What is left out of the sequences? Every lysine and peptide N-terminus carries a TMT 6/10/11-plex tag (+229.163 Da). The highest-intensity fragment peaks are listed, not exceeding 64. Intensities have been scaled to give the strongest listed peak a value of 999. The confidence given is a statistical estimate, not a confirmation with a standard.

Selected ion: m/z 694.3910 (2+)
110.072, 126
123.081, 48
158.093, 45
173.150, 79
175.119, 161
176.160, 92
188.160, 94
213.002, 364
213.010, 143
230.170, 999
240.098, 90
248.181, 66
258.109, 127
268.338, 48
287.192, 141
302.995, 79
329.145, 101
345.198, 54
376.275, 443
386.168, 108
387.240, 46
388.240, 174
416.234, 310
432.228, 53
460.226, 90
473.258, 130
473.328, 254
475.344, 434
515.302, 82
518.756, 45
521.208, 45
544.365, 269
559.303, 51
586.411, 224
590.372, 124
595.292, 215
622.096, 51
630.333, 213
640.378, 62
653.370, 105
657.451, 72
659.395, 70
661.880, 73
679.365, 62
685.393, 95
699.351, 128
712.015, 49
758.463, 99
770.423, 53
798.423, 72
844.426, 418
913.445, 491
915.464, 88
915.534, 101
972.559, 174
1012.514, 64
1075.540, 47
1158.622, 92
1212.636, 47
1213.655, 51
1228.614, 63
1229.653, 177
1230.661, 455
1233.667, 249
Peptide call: GEGPEVDVK
Est. probability: 85%
Alternative assignments: GEVDVDAPK (5%)
The evidence is split between these peptides.
Modifications: only the fixed ones | Monoisotopic mass: 1386.7760 Da | Matched intensity: 41% | Backbone bonds with an ion: 7 of 8 | Order taken from the database: P4-E5
Fragment annotation under the best match: {"230.170": "whole tag", "287.192": "b(1)", "376.275": "y(1)", "388.240": "a(2)", "416.234": "b(2)", "473.258": "b(3)", "475.344": "y(2)", "590.372": "y(3)", "685.393": "prec-H2O++", "699.351": "b(5)", "770.423": "a(6)", "798.423": "b(6)", "913.445": "b(7)", "915.534": "y(6)", "972.559": "y(7)", "1012.514": "b(8)"}

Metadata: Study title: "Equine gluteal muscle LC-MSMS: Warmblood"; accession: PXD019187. Species sampled: Equus caballus. Sample details: strain: Warmblood; material: gluteus medius muscle; mixed groups: myofibrillar myopathy and control horses in one TMT10 set; extract: RIPA buffer protein extract, tryptic peptides. Proteins were proteolysed with trypsin. MS/MS acquired on Q Exactive HF.